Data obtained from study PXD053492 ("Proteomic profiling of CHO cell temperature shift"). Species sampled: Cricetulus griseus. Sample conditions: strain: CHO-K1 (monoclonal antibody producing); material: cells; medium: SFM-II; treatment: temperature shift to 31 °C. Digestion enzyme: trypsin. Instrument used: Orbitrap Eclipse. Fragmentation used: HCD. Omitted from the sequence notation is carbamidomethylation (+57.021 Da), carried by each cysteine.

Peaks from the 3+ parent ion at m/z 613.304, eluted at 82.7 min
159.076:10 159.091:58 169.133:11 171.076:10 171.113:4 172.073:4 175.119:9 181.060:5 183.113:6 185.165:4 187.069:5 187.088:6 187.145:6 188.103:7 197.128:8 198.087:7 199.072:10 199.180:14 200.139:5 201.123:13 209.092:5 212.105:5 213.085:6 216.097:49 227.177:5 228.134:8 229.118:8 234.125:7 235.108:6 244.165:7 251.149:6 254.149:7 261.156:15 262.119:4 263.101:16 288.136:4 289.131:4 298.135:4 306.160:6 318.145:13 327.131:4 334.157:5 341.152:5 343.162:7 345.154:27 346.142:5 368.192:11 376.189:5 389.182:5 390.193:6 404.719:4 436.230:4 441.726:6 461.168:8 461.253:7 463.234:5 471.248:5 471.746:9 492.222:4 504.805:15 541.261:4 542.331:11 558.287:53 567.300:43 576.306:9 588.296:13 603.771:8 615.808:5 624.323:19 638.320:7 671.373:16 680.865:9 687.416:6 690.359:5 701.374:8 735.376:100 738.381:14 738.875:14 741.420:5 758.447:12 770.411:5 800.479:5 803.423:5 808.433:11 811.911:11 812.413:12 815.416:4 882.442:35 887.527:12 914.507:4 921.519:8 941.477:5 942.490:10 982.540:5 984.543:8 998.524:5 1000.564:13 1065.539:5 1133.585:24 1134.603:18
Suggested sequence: TNFDLNPDLHLPAENK (prob. 99%)
Mods: none
Calculated monoisotopic mass: 1836.9006 Da
Bonds covered: 11 of 15
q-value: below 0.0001
Order not fixed by the main ion series: T1-N2, P7-D8, P12-A13, N15-K16
Interpreted peaks: y5 558.287 | b2 216.097 | y10++ 567.300 | b3-H2O 345.154 | y10 1133.585 | y11++ 624.323 | y6 671.373 | y2 261.156 | y13++ 738.381 | y14++ isotope 812.413 | y7 808.433 | y14++ 811.911 | b2-NH3 199.072 | y12++ 680.865 | b4-NH3 461.168 | y8 921.519 | b2-H2O 198.087 | a2 188.103 | internal DLN 343.162 | y3-NH3++ 187.088 | y3 390.193 | y11-NH3++ 615.808 | b3-NH3 346.142 | internal FDL 376.189 | y5-NH3 541.261 | y7++ 404.719 | internal NPD 327.131